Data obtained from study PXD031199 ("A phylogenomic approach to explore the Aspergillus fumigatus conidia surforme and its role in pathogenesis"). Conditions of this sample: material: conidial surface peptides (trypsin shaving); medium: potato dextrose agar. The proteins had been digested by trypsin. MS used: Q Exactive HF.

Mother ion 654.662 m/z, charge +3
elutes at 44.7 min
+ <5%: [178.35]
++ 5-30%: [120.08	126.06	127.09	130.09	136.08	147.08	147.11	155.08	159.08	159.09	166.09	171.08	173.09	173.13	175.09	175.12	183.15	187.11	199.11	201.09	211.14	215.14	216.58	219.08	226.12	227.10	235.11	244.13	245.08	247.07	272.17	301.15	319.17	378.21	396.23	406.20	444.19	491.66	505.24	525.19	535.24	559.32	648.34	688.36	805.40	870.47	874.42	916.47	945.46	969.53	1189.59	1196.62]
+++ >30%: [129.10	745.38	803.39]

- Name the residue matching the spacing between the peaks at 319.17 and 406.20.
  The two peaks differ by 87.03; this matches serine (S), residue mass 87.03.

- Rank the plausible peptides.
  SRLTTEDLTAEPIESGSR (very high)

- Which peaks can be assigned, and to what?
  {"175.12": "y1", "319.17": "y3", "406.20": "y4", "535.24": "y5", "648.34": "y6", "745.38": "y7", "874.42": "y8", "945.46": "y9", "559.32": "b5", "688.36": "b6", "803.39": "b7", "916.47": "b8"}